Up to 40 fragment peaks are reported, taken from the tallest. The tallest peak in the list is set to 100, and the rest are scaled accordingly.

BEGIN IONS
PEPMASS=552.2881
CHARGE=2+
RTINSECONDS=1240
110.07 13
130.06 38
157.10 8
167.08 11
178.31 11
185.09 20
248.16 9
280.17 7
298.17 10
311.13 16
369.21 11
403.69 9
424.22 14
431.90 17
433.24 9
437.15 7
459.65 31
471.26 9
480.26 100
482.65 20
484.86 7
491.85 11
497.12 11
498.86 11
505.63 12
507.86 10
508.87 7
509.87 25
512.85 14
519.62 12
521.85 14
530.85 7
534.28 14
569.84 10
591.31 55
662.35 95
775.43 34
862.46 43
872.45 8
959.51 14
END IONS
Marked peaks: 248.16 is y2 | 433.24 is y4 | 534.28 is y5 | 591.31 is y6 | 662.35 is y7 | 775.43 is y8 | 862.46 is y9 | 959.51 is y10 | 480.26 is y10^2+ | 471.26 is y10-18^2+ | 311.13 is b4-18 | 424.22 is b5-18 | 157.10 is int. SP-28 | 167.08 is int. SP-18 | 185.09 is int. SP | 280.17 is int. PSI-18 | 298.17 is int. PSI | 369.21 is int. PSIA
Ranked matches:
- GSPSIAGTGQTK 99%
Modified residues: none
Elemental formula: C45H78N14O18
Calculated monoisotopic mass: 1102.5619 Da
Error: -0.2 ppm
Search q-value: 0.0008
Order not shown by the fragments: G1-S2, G9-Q10, T11-K12

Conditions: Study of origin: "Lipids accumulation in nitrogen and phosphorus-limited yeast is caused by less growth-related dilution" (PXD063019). Species listed for the study: Yarrowia lipolytica and Rhodotorula toruloides. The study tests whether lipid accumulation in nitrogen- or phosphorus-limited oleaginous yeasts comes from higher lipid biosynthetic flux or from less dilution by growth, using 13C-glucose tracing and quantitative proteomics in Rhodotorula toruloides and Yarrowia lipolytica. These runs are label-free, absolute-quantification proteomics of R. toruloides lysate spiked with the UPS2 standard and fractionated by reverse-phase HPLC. Sample conditions: strain: IFO0880; material: cells; method: label-free data-dependent acquisition, Orbitrap Fusion Lumos. Protease: trypsin. Precursors were fragmented using HCD.